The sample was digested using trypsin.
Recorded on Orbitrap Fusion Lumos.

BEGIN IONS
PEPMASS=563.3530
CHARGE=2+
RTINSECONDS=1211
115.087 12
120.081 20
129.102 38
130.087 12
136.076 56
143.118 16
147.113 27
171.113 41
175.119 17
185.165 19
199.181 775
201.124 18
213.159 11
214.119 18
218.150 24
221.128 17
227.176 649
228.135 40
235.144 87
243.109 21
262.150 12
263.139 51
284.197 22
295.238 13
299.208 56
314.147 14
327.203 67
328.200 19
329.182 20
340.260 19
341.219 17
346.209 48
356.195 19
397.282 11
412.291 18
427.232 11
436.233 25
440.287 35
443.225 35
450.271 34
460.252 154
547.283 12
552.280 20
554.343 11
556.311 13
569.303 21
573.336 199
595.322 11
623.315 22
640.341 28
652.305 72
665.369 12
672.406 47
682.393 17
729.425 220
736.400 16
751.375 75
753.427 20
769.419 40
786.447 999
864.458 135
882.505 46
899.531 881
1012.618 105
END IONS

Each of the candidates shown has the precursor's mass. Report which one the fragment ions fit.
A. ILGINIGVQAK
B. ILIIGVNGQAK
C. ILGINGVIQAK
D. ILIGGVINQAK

It is D, ILIGGVINQAK.

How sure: high, 99%
What each peak is:
mz,ion
147.113,y1
218.150,y2
346.209,y3
460.252,y4
573.336,y5
672.406,y6
729.425,y7
786.447,y8
899.531,y9
450.271,y9^2
1012.618,y10
227.176,b2
340.260,b3
397.282,b4
129.102,y1-18
130.087,y1-17
201.124,y2-17
328.200,y3-18
329.182,y3-17
443.225,y4-17
556.311,y5-17
769.419,y8-17
882.505,y9-17
199.181,a2
554.343,precursor-18^2
143.118,internal-IG-28
171.113,internal-IG
185.165,internal-VI-28
213.159,internal-VI
214.119,internal-GGV
228.135,internal-IN
243.109,internal-NQ
284.197,internal-LIG
314.147,internal-NQA
327.203,internal-VIN
341.219,internal-LIGG
356.195,internal-INQ
427.232,internal-INQA
Further peaks fit a co-eluting peptide: YVIVTDFNR (2+, m/z 563.80): y1 175.119, b2 263.139, y3 436.233, y5 652.305, y6 751.375, y7 864.458